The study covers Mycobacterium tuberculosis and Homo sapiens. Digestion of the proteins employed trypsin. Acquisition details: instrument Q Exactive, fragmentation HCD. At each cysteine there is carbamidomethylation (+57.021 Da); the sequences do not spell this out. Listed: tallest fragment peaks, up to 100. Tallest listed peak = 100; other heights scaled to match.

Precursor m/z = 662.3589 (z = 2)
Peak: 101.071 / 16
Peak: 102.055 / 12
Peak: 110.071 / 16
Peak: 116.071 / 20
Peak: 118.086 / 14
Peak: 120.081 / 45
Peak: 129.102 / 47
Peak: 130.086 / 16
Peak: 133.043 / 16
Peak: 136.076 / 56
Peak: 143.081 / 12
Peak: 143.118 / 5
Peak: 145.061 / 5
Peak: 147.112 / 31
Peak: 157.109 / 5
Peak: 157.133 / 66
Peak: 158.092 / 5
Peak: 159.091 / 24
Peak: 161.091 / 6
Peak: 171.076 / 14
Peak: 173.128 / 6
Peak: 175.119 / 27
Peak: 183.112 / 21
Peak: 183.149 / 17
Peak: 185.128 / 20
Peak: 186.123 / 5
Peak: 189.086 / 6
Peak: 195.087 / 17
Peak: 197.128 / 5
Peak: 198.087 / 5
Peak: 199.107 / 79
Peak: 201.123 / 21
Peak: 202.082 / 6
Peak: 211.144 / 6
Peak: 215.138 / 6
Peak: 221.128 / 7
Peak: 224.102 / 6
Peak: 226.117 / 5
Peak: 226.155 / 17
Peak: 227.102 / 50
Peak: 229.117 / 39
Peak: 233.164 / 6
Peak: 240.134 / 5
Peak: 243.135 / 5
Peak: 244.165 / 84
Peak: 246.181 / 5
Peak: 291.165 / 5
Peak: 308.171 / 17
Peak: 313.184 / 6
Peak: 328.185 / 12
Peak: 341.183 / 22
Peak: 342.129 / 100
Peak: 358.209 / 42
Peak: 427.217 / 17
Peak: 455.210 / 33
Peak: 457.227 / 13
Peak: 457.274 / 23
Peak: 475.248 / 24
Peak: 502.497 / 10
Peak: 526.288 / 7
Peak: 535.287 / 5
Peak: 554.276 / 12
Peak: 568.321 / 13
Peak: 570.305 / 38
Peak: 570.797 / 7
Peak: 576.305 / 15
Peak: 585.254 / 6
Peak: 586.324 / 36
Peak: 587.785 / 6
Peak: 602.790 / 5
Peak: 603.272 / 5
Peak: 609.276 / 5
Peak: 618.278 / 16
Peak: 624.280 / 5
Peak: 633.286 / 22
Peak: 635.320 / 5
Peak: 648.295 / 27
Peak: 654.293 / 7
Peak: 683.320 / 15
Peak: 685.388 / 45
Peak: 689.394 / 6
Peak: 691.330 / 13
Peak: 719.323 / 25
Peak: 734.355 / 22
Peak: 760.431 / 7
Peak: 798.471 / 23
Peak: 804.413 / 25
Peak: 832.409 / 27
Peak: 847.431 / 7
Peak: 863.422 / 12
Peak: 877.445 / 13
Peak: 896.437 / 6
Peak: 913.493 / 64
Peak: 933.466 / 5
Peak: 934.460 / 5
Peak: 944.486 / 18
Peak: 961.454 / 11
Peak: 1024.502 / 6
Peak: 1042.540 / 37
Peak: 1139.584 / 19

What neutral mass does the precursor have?
By the relation M = (m/z − 1.00728) × 2, M is 1322.703 Da.

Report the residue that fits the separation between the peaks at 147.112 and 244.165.
The difference is 97.053, which corresponds to proline (P), residue mass 97.053.

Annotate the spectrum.
y1 (147.112); y2 (244.165); y3 (358.209); y4 (457.274); y5 (586.324); y6 (685.388); y7 (798.471); y8 (913.493); y9 (1042.540); y10 (1139.584); y10 2+ (570.305); b2 (185.128); y1-H2O (129.102); y1-NH3 (130.086); y2-H2O (226.155); y3-NH3 (341.183); a2 (157.133); int. DLV (328.185); int. PED (342.129); int. LPED (455.210); int. EDLV (457.227); int. PEDLVE (683.320); imm(E) (102.055)

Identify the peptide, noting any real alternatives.
ALPEDLVEVNPK (prob. 99%)

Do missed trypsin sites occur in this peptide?
Count: 0.